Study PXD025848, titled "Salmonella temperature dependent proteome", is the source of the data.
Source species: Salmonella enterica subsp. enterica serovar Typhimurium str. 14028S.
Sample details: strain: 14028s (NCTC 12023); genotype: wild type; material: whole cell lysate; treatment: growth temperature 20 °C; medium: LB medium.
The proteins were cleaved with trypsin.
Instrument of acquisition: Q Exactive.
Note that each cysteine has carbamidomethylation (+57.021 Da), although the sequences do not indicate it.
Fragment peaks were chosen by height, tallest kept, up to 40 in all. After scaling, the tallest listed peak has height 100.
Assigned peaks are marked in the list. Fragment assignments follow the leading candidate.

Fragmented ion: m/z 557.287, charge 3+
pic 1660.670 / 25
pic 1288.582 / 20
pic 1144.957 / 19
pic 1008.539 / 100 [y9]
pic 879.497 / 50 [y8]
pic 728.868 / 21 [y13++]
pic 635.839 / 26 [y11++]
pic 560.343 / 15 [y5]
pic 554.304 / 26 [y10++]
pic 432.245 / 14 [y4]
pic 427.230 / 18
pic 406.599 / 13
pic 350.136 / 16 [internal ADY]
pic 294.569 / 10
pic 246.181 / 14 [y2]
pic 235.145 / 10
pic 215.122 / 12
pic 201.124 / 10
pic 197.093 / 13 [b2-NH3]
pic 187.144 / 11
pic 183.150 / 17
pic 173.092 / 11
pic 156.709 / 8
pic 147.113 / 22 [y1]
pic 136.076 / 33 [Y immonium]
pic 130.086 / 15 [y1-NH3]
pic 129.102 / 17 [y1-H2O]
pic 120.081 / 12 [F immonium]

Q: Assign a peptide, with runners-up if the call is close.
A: VNADYVEAFTKGEVK
Estimated confidence: 0.99
Runners-up: none

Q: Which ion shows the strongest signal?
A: For m/z 1008.539, the assignment is y9: the last 9 residues (EAFTKGEVK), charge 1+.